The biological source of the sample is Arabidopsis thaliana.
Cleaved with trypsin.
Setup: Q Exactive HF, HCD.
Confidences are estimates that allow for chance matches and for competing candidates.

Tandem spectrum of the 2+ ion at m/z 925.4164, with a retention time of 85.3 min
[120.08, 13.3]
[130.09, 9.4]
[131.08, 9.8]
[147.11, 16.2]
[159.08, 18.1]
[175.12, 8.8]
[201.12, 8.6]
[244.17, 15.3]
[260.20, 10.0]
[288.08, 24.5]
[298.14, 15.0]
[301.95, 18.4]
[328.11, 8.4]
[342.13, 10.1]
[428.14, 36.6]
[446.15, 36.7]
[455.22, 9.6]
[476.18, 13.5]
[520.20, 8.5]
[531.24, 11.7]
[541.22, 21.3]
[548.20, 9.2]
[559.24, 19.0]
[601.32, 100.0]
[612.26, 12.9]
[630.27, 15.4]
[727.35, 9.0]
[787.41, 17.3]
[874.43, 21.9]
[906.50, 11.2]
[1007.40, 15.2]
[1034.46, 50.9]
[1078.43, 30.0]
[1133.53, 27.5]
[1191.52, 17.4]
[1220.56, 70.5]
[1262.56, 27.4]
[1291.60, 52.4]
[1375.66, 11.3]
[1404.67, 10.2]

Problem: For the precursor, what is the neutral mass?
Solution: 1848.818 Da, where the mass equals 2 times (m/z − 1.00728).

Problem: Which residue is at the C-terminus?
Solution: K, that is, lysine.

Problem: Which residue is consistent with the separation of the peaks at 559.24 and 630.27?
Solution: The residue matching the gap of 71.03 is alanine (A), residue mass 71.04.

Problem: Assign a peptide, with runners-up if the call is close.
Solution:
1. SADGDLASVC[+57.0215]SWPDEIK, high, 99%

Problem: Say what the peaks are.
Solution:
y1-NH3	130.09
a2	131.08
y1	147.11
b2	159.08
y2	260.20
DGD internal	288.08
PDE internal	342.13
b5-H2O	428.14
b5	446.15
PDEI internal	455.22
a6	531.24
b6-H2O	541.22
b6	559.24
y5	601.32
b7-H2O	612.26
b7	630.27
y6	787.41
y7	874.43
y8	1034.46
y9	1133.53
y10	1220.56
y11	1291.60
y12	1404.67

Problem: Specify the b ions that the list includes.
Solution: b2, b5, b6 and b7.

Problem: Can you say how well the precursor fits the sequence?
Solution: We calculate m/z 925.4173, so the error is -0.9 ppm.